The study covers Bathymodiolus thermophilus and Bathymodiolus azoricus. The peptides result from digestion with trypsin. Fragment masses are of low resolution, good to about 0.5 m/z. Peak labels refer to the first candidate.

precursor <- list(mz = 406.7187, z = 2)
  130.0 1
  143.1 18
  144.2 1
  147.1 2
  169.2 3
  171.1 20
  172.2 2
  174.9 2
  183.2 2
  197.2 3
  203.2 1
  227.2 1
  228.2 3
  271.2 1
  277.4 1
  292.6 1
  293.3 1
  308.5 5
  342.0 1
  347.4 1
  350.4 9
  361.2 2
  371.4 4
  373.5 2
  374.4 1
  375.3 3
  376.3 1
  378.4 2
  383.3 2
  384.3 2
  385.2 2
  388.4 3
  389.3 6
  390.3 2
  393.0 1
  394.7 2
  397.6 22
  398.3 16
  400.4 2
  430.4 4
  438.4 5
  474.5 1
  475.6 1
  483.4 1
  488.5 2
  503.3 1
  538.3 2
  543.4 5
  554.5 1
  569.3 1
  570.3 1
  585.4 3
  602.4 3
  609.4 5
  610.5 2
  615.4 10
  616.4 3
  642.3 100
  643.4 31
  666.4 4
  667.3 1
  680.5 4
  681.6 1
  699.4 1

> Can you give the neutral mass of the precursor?
811.423 Da, the result of (m/z minus 1.00728) times 2.

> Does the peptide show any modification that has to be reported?
No.

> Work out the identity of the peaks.
642.3 = y5; 643.4 = y5 isotope; 397.6 = prec-H2O++; 171.1 = b2; 143.1 = a2; 438.4 = y3; 666.4 = b6; 371.4 = y6++; 375.3 = b4; 585.4 = y4; 228.2 = b3; 147.1 = y1; 376.3 = b4 isotope; 667.3 = b6 isotope

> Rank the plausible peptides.
AVGFYQK 99%

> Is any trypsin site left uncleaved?
There are none.

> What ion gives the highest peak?
The annotation at m/z 642.3 is y5, which stands for the last 5 residues (GFYQK), charge 1+.

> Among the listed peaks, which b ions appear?
b2, b3, b4 and b6.